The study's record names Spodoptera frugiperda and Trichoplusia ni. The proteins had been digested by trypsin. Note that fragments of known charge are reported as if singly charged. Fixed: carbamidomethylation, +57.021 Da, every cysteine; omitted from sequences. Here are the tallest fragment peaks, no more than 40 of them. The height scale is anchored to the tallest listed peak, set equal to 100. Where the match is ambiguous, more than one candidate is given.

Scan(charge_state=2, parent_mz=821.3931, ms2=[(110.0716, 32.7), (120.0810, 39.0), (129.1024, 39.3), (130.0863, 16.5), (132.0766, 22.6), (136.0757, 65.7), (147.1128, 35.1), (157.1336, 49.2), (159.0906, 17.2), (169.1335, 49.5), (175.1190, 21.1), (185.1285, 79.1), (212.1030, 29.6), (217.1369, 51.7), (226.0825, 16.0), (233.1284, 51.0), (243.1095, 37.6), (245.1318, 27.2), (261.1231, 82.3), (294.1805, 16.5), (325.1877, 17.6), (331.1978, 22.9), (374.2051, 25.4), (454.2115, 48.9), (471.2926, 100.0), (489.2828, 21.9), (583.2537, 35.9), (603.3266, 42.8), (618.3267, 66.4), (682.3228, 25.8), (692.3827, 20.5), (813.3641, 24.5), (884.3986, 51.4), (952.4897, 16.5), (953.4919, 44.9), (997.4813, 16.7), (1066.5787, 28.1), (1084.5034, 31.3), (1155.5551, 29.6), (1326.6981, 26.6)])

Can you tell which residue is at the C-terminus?
The residue is lysine (K).

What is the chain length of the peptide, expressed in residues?
14 amino acid residues.

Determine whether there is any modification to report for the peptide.
No.

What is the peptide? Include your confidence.
- LMNQASLAMVECFK | 99%

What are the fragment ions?
ion	m/z
y1	147.1128
y2	294.1805
y3	454.2115
y4	583.2537
y5	682.3228
y6	813.3641
y7	884.3986
y8	997.4813
y10	1155.5551
b2	245.1318
y1-18	129.1024
y1-17	130.0863
a2	217.1369
imm. F	120.0810

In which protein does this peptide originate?
N-terminal amino-acid N(alpha)-acetyltransferase NatA (LOC118272523, A0A2H1WZB6, Spodoptera frugiperda), residues 90 to 103.

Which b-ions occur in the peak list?
b2.